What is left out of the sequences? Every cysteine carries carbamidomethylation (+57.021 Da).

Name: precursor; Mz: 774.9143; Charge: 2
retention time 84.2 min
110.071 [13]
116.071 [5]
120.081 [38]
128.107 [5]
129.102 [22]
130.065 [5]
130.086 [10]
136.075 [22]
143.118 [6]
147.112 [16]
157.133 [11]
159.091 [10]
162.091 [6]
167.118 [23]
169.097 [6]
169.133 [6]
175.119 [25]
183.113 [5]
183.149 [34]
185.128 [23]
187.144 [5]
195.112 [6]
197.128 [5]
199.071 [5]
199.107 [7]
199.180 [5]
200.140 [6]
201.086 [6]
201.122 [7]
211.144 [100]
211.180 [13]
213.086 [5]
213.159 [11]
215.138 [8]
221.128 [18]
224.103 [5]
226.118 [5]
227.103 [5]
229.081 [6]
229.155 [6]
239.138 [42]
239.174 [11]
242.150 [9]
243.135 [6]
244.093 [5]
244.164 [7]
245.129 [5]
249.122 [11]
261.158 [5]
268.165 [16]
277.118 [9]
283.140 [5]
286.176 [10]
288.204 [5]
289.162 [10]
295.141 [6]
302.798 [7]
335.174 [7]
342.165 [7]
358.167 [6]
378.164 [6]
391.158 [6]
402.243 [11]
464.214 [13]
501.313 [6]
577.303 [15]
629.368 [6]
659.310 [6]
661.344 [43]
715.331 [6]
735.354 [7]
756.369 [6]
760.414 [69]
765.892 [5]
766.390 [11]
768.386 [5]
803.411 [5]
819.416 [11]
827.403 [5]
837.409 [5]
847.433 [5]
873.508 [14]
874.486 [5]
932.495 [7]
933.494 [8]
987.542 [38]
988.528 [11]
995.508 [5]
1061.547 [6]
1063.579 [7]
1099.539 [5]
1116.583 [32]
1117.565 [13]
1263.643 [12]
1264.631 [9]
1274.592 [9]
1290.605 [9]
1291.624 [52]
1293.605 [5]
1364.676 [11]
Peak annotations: y1+ (175.119) | y2+ (289.162) | y3+ (402.243) | y4+ (501.313) | y5+ (661.344) | y6+ (760.414) | y8+ (987.542) | y9+ (1116.583) | y10+ (1263.643) | b2+ (185.128) | b3+ (286.176) | b2-H2O+ (167.118) | b3-H2O+ (268.165) | a2+ (157.133) | internal TFE (378.164) | internal FEN (391.158) | imm. F (120.081)
ID: IATFENIVCVLNR [secure, 99%]
Modifications: only the fixed ones
Mass error: +0.7 ppm
Share of listed intensity explained: 31%
Backbone bonds with an ion: 10 of 12
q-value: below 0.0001
Protein: TNF receptor-associated factor 2 (Traf2, P39429)
Residues: 279-291
Observed mass: 1547.814 Da

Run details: Taxonomy: Mus musculus. Sample details: strain: C57BL/6; material: jejunum enterocytes. Digestion: trypsin. Spectra were acquired by HCD fragmentation.